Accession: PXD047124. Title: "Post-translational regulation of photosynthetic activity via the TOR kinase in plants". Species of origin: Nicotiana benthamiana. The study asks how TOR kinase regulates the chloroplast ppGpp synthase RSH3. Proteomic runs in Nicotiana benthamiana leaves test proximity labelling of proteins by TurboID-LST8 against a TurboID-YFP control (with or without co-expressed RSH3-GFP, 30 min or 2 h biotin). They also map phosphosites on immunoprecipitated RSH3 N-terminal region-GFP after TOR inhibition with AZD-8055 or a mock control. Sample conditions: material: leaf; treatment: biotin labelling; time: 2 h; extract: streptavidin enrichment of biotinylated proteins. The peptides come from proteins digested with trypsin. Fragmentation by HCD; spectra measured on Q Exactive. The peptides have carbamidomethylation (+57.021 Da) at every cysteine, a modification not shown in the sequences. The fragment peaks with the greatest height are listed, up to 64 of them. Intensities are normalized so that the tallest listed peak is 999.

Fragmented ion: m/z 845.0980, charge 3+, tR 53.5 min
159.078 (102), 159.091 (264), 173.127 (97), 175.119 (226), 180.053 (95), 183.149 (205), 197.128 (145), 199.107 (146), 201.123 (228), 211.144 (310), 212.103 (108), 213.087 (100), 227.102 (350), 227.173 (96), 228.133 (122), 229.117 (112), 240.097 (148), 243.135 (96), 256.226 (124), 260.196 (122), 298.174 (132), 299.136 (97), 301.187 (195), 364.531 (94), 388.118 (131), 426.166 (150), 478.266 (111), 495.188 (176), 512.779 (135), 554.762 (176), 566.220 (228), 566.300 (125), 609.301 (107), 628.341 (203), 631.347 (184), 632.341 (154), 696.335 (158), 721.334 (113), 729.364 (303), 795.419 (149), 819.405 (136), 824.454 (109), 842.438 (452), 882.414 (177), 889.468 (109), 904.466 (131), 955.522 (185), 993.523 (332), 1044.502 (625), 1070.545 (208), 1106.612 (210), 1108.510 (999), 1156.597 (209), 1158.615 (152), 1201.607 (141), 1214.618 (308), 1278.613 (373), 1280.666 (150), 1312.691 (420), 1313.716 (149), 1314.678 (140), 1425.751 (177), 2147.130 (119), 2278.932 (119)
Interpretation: HLDLSYILSNVGLPEWSSSM[+15.9949]IR
Certainty: 0.50
Could also be: HLDLSYLLSNVGLPEWSSSM[+15.9949]IR (confidence 0.50)
Leucine and isoleucine cannot be told apart here.
Neutral mass: 2532.272 Da
Explained peaks, assuming the first: 159.091 is imm W, 175.119 is y_1, 478.266 is b_8(2+), 512.779 is b_9-18(2+), 554.762 is y_9(2+), 566.300 is b_5, 609.301 is y_5, 628.341 is b_11(2+), 632.341 is y_6-64, 696.335 is y_6, 729.364 is b_6, 842.438 is b_7, 882.414 is y_7, 955.522 is b_8, 1108.510 is y_9, 1156.597 is b_10, 1214.618 is y_11-64, 1278.613 is y_11, 1312.691 is b_12